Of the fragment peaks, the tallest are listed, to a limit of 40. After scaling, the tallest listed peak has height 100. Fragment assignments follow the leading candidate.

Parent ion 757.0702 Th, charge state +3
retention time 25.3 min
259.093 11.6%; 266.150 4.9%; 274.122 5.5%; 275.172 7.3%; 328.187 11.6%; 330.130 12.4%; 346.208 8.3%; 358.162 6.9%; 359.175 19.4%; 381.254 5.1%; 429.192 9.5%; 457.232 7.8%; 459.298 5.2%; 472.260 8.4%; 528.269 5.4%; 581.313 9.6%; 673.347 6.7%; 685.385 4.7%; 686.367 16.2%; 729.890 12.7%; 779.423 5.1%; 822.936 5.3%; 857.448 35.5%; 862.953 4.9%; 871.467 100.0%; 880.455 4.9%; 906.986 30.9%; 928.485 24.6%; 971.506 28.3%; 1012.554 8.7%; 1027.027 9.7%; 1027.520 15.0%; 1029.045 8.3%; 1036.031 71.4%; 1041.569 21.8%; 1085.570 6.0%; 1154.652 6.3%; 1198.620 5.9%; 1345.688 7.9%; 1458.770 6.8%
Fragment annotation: 259.093 int(EE) | 275.172 y2 | 328.187 b3 | 330.130 int(EEA) | 346.208 y3 | 358.162 int(VEE) | 457.232 b4 | 459.298 y4 | 528.269 b5 | 673.347 y12(2+) | 685.385 y6 | 729.890 y13(2+) | 779.423 y14(2+) | 822.936 y15(2+) | 862.953 y16-NH3(2+) | 871.467 y16(2+) | 906.986 y17(2+) | 971.506 y18(2+) | 1012.554 y9 | 1027.027 y19-H2O(2+) | 1027.520 y19-NH3(2+) | 1036.031 y19(2+) | 1085.570 y20(2+) | 1198.620 y11 | 1345.688 y12 | 1458.770 y13
Candidate sequences: {"VVEEAPSVLFADGRNPELAQK": 0.90}
Mods: none
Molecular formula: C100H161N27O33
Cleavages seen: 15 of 20
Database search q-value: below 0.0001
Observed mass: 2268.189 Da
Residues whose order the peaks leave open: A11-D12, G13-N15, P16-E17, Q20-K21

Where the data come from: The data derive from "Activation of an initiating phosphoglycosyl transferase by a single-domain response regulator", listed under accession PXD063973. The sample derives from Myxococcus xanthus DK 1622. Recorded for this sample: strain: DK1622 background; material: cells. The peptides come from proteins digested with trypsin. Fragment spectra were generated by HCD and measured on Orbitrap Exploris 480.